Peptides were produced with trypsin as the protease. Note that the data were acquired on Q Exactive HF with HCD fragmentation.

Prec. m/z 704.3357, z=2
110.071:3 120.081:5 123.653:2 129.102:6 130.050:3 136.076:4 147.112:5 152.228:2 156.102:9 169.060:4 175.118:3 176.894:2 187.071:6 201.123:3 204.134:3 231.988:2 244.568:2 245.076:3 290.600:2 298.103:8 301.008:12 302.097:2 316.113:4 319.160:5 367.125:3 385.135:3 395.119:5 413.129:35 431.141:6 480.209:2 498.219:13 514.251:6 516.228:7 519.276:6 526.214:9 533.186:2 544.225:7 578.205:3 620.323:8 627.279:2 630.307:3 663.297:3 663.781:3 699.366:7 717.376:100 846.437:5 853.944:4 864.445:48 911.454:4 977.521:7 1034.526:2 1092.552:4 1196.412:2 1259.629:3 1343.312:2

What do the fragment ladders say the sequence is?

For precursor m/z 704.3357 and charge 2+: neutral mass 1406.657 Da.

y series, C-terminal end first, starting from the mass of water plus a proton (19.018):
y1 147.112: +128.094 = K
y2 204.134: +57.022 = G
y3 319.160: +115.026 = D
y(n) 519.276: +200.116 = a mass that would fit L/I + S, or T + V
y(n) 620.323: +101.047 = T
y(n) 717.376: +97.053 = P
y(n) 864.445: +147.069 = F
y(n) 977.521: +113.076 = L/I
y(n) 1092.552: +115.031 = D
From the final y ion to the whole peptide (MH+): 315.11 = a mass that would fit E + W

b ladder (N-terminus first), start = proton (1.007):
b(n) 187.071: +186.064 = a mass that would fit W, or A + D, or E + G
b(n) 316.113: +129.042 = E
b(n) 431.141: +115.028 = D
b(n) 544.225: +113.084 = L/I

Together the steps give {186.064}EDLFPT{200.116}DGK, with each open stretch written as its mass. L is written for L/I.

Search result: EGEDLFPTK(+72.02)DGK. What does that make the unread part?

186.064: EG, 186.064 by calculation
200.116: K(+72.02), 200.116 by calculation
Calculated mass 1406.657 Da; observed 1406.657 Da.

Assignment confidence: good, 90%
Peaks accounted for:
147.112 y1
204.134 y2
319.160 y3
519.276 y4
620.323 y5
717.376 y6
864.445 y7
977.521 y8
1092.552 y9
187.071 b2
316.113 b3
431.141 b4
544.225 b5
129.102 y1-18
699.366 y6-18
846.437 y7-18
169.060 b2-18
298.103 b3-18
413.129 b4-18
526.214 b5-18
516.228 a5
245.076 internal ED
302.097 internal GED
514.251 internal PTK(+72.02)D
120.081 imm. F